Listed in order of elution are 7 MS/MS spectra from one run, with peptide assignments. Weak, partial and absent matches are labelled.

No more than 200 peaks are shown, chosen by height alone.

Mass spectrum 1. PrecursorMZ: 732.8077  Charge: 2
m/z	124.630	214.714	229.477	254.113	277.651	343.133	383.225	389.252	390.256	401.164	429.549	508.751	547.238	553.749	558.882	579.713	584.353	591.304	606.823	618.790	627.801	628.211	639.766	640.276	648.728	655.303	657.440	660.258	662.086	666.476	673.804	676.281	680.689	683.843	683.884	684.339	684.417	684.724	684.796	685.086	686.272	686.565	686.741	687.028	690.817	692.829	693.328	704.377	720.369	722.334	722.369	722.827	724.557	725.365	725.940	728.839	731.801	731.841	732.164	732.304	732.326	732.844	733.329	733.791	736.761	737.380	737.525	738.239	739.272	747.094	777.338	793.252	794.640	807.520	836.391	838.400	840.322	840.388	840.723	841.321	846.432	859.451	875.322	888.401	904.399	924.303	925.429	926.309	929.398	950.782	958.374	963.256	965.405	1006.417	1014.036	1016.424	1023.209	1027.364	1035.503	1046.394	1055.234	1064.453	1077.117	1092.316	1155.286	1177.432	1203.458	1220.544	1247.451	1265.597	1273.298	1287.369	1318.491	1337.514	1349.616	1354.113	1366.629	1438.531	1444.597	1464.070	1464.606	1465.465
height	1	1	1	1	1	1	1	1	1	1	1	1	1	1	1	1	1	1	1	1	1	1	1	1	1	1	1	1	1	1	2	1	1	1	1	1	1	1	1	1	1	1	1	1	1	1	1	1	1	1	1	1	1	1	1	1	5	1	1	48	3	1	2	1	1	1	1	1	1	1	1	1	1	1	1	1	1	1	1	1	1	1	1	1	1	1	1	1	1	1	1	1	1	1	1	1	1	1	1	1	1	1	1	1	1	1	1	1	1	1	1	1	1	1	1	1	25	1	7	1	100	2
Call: SRSES(ph)ETSTMAAK
Posterior probability: 10%
Competing matches: SRS(ph)ESETSTMAAK (10%); S(ph)RSESETSTMAAK (10%); SRSESETS(ph)TMAAK (10%)
Peaks accounted for (first sequence): prec 1464.606, b8-H2O 926.309, y8 838.400, b11 1247.451, b12-H3PO4 1220.544, b9-H2O 1027.364, b10-H2O^2 579.713, b6-H2O 738.239, b12 1318.491, y11-H2O 1203.458

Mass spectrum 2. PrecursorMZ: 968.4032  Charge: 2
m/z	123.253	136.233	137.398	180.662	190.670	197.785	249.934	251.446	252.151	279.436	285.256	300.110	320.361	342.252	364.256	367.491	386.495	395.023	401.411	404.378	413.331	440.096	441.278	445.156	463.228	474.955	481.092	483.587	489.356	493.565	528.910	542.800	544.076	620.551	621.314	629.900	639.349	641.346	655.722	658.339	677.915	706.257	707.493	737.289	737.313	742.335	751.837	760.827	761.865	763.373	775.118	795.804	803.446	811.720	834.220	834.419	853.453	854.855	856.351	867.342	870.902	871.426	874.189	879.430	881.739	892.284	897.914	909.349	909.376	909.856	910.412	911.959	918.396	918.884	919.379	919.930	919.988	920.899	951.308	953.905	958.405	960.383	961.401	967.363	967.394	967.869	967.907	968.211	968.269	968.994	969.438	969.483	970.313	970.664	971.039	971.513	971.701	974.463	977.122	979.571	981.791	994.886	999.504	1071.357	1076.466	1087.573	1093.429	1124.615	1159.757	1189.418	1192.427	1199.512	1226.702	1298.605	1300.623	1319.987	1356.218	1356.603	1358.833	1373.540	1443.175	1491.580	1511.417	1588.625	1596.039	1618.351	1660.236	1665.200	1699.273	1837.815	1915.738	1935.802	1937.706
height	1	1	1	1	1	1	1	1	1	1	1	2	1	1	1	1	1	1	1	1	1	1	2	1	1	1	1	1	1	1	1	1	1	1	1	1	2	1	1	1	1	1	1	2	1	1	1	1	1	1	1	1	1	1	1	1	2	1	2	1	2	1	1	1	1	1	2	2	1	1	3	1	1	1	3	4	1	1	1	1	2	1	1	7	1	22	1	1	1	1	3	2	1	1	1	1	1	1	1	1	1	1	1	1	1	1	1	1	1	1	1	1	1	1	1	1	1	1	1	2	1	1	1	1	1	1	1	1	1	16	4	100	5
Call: NIGRDT(ph)PTS(ph)AGPNSFNK
Posterior probability: 40%
Competing matches: NIGRDT(ph)PT(ph)SAGPNSFNK (20%)
Peaks accounted for (first sequence): prec 1935.802, b6 737.289, y7 763.373, y11 1199.512, y15^2 854.855, y8 834.419

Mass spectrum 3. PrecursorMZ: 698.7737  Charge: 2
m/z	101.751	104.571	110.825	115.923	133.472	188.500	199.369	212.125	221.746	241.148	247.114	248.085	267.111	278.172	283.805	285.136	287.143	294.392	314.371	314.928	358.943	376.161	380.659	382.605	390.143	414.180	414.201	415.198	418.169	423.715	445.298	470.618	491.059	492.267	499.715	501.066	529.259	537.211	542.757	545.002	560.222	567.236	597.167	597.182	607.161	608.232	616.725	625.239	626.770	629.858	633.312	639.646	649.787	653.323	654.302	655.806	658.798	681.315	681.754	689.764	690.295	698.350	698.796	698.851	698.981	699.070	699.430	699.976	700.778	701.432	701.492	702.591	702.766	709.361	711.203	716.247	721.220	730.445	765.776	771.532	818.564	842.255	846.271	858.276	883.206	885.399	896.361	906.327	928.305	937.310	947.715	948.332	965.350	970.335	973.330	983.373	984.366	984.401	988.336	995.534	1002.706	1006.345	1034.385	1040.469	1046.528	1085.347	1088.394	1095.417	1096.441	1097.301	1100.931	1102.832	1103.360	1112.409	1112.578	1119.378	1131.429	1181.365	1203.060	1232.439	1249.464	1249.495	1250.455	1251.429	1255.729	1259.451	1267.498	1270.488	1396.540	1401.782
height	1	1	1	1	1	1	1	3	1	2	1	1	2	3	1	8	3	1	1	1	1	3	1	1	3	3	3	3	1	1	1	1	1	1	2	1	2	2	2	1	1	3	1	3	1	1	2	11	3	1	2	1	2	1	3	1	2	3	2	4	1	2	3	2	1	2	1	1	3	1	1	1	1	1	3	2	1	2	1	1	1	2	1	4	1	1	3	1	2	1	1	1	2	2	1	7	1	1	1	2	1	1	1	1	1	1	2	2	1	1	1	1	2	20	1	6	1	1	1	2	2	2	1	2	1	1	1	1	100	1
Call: FHESY(ph)NFNMK
Posterior probability: 98%
Elemental formula: C60H82N15O20PS; Theoretical neutral mass: 1395.5319 Da; Share of listed intensity explained: 56%; Taxon: Homo sapiens; Order taken from the database: S4-N6, F7-N8, M9-K10
Peaks accounted for: prec 1396.540, y8 1112.409, y9^2 625.239, b2 285.136, y7 983.373, b8 1119.378, b6 858.276, prec-H2O^2 689.764, b3 414.180, int(NFN) 376.161, prec-H3PO4^2 649.787, b9-H2O^2 616.725, y9 1249.464, y7-H2O 965.350, b9-H2O 1232.439, int(HESY(ph)) 597.167, b7-NH3 988.336

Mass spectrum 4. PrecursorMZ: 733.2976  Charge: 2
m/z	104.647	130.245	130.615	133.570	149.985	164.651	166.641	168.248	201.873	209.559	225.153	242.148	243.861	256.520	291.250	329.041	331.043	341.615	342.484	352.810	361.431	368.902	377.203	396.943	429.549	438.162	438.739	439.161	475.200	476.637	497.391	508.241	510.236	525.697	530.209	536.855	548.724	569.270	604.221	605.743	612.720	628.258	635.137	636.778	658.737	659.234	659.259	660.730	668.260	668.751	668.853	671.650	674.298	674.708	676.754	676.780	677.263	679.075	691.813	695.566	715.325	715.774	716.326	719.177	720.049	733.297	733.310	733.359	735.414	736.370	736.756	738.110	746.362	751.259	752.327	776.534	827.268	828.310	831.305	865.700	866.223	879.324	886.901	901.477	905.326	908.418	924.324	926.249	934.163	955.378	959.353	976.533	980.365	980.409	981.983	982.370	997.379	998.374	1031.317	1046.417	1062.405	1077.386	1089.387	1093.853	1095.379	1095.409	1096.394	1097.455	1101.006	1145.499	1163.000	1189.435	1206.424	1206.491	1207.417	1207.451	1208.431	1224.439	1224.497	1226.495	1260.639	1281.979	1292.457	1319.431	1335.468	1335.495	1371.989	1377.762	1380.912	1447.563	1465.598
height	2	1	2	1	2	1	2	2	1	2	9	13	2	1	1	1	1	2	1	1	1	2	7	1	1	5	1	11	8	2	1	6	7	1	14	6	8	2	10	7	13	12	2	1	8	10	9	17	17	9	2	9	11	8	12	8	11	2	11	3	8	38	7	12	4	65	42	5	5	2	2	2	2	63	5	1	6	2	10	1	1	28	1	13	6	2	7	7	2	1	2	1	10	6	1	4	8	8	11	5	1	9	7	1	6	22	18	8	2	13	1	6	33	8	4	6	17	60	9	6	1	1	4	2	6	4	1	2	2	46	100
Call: LQEDTQY(ph)MAMR
Posterior probability: 99%
Elemental formula: C57H93N16O23PS2; Theoretical neutral mass: 1464.5779 Da; Share of listed intensity explained: 33%; Taxon: Homo sapiens; Order taken from the database: A9-R11
Peaks accounted for: prec^2 733.297, y5 751.259, y9 1224.439, y9-H2O 1206.424, y6 879.324, y8 1095.409, b2 242.148, y9^2 612.720, y10^2 676.754, y7 980.365, y9-NH3^2 604.221, y8-H2O 1077.386, b6 715.325, b8 1089.387, y3 377.203, b6+i 716.326, y4 508.241, y10-NH3 1335.468, y9-H2O+i 1207.417

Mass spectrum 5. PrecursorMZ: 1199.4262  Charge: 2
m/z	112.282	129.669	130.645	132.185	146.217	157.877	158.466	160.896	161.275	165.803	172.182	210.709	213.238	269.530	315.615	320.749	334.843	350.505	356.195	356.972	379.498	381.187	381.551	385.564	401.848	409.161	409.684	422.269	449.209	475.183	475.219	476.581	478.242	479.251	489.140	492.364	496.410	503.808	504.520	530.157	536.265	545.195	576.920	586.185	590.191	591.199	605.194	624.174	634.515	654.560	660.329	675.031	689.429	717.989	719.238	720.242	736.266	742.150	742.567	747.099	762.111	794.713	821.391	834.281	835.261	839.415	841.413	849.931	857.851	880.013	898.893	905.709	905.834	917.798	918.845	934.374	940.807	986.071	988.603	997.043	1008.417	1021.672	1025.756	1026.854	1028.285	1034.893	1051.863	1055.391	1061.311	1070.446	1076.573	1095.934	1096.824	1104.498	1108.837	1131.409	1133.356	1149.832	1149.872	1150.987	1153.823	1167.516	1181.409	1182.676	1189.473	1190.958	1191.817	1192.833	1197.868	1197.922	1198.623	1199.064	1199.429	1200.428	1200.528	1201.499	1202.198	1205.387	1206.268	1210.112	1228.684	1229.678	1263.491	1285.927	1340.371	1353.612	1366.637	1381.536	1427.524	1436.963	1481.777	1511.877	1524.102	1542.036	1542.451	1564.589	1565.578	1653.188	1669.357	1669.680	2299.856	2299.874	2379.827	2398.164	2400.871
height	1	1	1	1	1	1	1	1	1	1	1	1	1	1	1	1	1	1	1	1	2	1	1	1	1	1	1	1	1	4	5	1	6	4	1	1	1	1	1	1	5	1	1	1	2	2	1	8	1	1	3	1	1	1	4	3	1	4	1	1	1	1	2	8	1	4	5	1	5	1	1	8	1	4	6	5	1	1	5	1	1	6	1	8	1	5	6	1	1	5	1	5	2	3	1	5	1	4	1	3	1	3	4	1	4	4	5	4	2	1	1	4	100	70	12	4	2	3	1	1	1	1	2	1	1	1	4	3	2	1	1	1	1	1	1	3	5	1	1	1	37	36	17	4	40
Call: VVDYSQFQES(ph)DDADEDY(ph)GR
Posterior probability: 75%
Competing matches: VVDY(ph)SQFQESDDADEDY(ph)GR (10%)
Taxon: Homo sapiens
Peaks accounted for (first sequence): prec^2 1199.429, y6 834.281, y5 719.238, y14^2 917.798, y5+i 720.242, b13 1564.589, b7-H2O 821.391, b10 1263.491, y4 590.191, y12-NH3 1542.451, y18^2 1149.872

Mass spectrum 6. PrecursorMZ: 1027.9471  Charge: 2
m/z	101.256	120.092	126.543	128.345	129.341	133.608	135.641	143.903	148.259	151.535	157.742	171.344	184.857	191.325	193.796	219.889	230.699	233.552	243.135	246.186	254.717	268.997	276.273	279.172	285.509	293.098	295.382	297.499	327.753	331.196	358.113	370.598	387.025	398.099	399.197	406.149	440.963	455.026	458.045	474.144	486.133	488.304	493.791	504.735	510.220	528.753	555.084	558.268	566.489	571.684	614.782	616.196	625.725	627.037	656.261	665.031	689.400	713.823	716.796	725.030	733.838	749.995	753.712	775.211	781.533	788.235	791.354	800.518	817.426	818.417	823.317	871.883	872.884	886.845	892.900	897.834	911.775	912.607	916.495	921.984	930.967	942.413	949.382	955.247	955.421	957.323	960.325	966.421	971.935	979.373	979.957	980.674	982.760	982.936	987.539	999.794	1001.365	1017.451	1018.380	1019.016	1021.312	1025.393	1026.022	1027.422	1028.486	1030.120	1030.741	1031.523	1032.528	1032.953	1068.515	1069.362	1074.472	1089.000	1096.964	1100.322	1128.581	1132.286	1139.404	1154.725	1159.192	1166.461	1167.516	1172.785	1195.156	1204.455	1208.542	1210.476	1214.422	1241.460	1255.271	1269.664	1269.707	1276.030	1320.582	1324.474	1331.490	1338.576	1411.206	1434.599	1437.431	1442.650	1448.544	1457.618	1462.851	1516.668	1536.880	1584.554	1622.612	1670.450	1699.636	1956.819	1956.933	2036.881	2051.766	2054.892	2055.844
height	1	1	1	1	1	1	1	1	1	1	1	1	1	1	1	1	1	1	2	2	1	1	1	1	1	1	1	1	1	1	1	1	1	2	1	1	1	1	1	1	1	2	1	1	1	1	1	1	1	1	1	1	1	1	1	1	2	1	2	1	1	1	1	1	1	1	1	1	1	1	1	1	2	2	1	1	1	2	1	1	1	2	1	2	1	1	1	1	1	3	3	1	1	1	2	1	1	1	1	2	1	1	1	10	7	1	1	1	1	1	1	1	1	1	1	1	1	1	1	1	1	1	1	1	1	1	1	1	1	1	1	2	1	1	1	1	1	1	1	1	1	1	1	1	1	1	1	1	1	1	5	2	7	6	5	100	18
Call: NGTSGSDS(ph)PGQAVEAEEIVK
Posterior probability: 65%
Competing matches: NGTSGS(ph)DSPGQAVEAEEIVK (10%); NGTS(ph)GSDSPGQAVEAEEIVK (5%)
Taxon: Homo sapiens
Peaks accounted for (first sequence): prec 2054.892, y18^2 942.413, y9 987.539, y4 488.304, y12 1269.664, y8 916.495, y7 817.426, b12 1139.404

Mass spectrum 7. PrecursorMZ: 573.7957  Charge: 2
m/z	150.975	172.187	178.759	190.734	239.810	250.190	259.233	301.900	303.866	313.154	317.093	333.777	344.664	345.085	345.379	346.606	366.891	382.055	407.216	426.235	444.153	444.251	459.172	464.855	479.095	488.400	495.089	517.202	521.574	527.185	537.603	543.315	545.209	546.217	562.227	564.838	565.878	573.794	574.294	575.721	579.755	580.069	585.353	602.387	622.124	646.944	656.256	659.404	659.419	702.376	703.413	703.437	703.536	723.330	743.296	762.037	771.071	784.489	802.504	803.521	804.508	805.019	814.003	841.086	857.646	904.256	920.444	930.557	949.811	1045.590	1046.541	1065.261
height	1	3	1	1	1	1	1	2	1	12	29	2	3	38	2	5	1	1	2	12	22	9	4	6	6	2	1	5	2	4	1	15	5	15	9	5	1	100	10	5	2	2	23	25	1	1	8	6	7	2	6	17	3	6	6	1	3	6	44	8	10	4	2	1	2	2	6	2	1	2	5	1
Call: TY(ph)VTQTLLK
Posterior probability: 90%
Elemental formula: C49H84N11O18P; Theoretical neutral mass: 1145.5733 Da; Share of listed intensity explained: 52%; Taxon: Homo sapiens; Order taken from the database: T1-Y2, Q5-K9
Peaks accounted for: prec^2 573.794, y7 802.504, b2 345.085, a2 317.093, y5 602.387, b3 444.153, y6 703.437, prec^2+i 574.294, y7-H2O 784.489, b4-H2O 527.185

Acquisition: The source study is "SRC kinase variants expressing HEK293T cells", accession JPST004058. Species sampled: Homo sapiens. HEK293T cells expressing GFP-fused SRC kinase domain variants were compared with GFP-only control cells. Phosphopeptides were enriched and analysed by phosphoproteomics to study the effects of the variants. Sample details: strain: HEK293T; material: cell lysate; extract: TiO2 phosphopeptide enrichment. Proteolytic enzyme: trypsin.